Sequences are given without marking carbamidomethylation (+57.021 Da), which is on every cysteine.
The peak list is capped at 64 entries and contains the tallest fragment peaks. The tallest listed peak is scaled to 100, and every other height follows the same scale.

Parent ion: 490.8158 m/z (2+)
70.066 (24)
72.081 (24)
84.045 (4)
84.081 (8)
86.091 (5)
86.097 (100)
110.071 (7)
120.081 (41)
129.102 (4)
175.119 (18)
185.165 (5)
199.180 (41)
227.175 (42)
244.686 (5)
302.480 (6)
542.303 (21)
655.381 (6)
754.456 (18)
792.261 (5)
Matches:
1) ILVLPNGVR, secure
Modified residues: none; Formula: C45H81N13O11; Calculated mass: 979.6179 Da; Precursor error: -0.8 ppm; Share of listed intensity explained: 76%; Order not fixed by the main ion series: P5-V8
Assigned peaks:
* 70.066 = immonium P
* 72.081 = immonium V
* 86.097 = immonium L/I
* 175.119 = y1
* 199.180 = a2
* 227.175 = b2
* 542.303 = y5
* 655.381 = y6
* 754.456 = y7

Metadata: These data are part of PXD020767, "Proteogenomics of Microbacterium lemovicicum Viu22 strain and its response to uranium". Biological source: Microbacterium sp. LEw-1055. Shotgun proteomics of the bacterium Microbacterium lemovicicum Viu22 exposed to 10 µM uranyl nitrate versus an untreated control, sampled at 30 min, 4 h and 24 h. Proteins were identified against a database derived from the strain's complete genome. Conditions of this sample: strain: Viu22. The sample was digested using trypsin. Measurements were performed with Q Exactive HF as the instrument.